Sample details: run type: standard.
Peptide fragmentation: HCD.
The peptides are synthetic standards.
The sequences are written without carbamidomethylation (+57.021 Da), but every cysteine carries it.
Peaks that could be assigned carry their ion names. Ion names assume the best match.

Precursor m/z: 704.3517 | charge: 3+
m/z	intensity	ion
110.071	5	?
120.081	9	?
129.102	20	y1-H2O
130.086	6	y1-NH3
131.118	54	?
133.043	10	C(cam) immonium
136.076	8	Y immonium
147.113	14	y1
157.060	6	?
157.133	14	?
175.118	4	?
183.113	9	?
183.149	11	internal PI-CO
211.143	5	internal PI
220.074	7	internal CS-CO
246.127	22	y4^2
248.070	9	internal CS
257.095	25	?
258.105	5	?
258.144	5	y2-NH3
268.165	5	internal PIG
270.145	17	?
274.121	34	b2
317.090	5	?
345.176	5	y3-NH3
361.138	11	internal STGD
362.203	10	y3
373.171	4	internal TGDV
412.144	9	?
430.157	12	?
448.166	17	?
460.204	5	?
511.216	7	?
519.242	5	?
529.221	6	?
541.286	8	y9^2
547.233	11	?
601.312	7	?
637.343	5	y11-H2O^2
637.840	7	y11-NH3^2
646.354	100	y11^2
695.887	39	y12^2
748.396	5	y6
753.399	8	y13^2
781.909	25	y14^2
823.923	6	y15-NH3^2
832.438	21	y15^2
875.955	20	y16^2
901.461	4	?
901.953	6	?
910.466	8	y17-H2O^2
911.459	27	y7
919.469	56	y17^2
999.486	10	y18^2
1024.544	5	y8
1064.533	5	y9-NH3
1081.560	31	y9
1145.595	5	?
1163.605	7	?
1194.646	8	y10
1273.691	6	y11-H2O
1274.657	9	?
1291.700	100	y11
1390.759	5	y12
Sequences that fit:
1. LCSSTGDVPIGIYRTESQK (confidence 0.99)
Modifications: only the fixed ones | Elemental formula: C89H147N25O32S | Share of listed intensity explained: 73% | Measured neutral mass: 2110.033 Da | Residues the ladder does not order: R14-T15, S17-Q18